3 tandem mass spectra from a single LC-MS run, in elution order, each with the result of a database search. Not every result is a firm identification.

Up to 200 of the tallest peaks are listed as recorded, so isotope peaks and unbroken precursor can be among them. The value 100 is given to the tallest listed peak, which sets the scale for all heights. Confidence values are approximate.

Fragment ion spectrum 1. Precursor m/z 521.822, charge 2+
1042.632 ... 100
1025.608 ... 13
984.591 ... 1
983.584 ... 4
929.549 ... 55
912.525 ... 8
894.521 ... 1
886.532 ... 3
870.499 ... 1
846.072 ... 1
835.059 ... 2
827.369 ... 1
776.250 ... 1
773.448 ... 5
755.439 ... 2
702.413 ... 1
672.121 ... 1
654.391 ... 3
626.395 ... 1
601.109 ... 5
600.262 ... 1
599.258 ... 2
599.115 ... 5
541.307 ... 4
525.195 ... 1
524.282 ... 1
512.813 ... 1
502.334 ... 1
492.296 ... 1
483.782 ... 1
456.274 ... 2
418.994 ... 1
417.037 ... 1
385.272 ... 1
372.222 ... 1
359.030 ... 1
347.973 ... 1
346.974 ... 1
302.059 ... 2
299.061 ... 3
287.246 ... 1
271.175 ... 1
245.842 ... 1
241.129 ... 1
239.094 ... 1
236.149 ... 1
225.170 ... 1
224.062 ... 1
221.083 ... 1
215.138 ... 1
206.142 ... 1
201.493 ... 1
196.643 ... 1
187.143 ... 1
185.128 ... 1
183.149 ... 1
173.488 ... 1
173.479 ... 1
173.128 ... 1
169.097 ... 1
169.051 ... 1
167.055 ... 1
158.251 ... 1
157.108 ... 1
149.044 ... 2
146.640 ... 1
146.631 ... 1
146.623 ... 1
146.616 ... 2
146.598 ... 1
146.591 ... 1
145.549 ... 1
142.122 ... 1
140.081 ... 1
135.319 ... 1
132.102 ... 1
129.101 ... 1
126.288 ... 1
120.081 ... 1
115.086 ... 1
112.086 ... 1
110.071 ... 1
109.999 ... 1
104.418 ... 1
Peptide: no reliable match

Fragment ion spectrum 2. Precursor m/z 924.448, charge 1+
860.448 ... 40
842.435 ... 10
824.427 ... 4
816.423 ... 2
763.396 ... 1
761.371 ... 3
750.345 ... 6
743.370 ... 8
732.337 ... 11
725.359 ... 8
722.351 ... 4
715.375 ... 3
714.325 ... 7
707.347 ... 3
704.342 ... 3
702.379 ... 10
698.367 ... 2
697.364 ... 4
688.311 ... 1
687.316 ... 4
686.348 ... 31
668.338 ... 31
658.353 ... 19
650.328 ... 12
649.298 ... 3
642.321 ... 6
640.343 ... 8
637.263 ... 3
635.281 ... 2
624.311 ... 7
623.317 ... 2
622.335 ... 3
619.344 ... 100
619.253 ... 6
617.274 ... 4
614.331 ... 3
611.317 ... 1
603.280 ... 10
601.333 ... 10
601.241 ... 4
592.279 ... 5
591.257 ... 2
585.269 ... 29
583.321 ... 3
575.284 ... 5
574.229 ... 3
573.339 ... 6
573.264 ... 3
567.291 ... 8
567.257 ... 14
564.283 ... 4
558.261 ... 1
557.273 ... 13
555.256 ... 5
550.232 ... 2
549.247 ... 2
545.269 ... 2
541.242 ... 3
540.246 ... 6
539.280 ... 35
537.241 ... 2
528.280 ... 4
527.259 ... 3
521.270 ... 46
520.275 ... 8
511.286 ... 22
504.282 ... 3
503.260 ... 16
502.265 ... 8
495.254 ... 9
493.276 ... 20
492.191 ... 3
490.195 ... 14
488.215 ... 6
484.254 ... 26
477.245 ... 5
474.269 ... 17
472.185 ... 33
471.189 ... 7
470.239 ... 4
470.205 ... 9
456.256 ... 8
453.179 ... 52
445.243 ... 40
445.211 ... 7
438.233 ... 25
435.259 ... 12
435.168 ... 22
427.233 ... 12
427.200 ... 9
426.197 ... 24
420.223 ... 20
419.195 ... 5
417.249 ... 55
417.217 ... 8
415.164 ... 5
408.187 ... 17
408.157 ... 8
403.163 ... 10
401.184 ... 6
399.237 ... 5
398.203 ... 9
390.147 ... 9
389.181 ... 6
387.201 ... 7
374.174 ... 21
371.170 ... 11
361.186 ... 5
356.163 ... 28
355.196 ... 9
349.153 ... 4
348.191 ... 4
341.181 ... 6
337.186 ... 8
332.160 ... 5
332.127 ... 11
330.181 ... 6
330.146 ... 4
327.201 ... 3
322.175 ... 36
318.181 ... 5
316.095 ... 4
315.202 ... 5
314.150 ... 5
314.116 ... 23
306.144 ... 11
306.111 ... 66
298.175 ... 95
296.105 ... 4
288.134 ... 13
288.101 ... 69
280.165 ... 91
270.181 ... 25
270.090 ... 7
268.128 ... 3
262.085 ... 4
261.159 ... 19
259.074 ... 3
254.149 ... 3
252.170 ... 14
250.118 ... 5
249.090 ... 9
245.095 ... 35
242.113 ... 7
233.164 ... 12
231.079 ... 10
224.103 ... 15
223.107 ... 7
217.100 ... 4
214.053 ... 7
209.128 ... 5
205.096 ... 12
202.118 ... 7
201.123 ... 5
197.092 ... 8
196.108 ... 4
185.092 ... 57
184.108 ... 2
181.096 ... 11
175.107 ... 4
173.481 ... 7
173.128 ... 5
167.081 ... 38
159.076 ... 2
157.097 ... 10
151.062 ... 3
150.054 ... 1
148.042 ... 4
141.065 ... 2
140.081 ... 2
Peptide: GTM[Oxidation]PSIFGV, 0.99
Molecular formula: C41H65N9O13S
Residues the ladder does not order: G1-T2, G8-V9
Fragment ions: [(619.344, "y6"), (306.111, "b3"), (417.249, "y4-H2O"), (860.448, "parent-CH4SO"), (322.175, "y3"), (539.280, "b6-CH4SO"), (472.185, "b5-H2O"), (686.348, "b7-CH4SO"), (585.269, "b6-H2O"), (426.197, "b5-CH4SO"), (490.195, "b5"), (435.259, "y4"), (732.337, "b7-H2O"), (603.280, "b6"), (601.333, "y6-H2O"), (157.097, "y2-H2O"), (403.163, "b4"), (702.379, "y7-CH4SO"), (427.200, "b5-CH4SO M+1"), (743.370, "b8-CH4SO"), (242.113, "b3-CH4SO"), (750.345, "b7"), (575.284, "a6"), (175.107, "y2"), (722.351, "a7"), (504.282, "y5-H2O"), (159.076, "b2")]

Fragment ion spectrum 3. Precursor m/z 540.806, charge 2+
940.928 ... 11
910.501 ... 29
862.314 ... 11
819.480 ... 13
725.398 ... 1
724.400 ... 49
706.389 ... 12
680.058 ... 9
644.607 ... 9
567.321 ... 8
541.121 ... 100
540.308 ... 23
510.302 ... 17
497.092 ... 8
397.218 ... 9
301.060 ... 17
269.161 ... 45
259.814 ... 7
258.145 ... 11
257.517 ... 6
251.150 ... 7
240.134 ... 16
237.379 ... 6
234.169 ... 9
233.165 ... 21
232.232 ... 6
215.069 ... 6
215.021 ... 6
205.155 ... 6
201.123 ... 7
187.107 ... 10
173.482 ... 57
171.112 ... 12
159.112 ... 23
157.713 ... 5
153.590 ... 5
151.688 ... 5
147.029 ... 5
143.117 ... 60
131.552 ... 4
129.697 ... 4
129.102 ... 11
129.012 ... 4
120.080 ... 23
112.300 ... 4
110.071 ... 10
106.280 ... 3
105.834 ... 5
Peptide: GLSVDVLQHL, 0.99
Molecular formula: C48H81N13O15
Residues the ladder does not order: G1-L2, D5-V6, H9-L10
Fragment ions: [(143.117, "a2"), (724.400, "y6"), (269.161, "y2"), (910.501, "y8"), (159.112, "internal-SV-CO"), (510.302, "y4"), (240.134, "b3-H2O"), (706.389, "y6-H2O"), (171.112, "b2"), (258.145, "b3"), (110.071, "imm(H)"), (187.107, "internal-SV"), (397.218, "y3"), (251.150, "y2-H2O"), (201.123, "internal-LS"), (725.398, "y6 M+1")]

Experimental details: The sample under study is from Homo sapiens. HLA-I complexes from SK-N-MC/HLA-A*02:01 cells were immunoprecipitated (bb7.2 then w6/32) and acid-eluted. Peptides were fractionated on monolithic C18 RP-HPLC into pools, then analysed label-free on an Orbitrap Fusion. Experimental condition: run type: fraction series; strain: SK-N-MC expressing HLA-A*02:01; material: cells; health: Ewing sarcoma; treatment: untreated; extract: HLA class I peptides (bb7.2 immunoprecipitation); fraction: 10. The spectra come from peptides that were not subjected to protease digestion. Acquired on Orbitrap Fusion.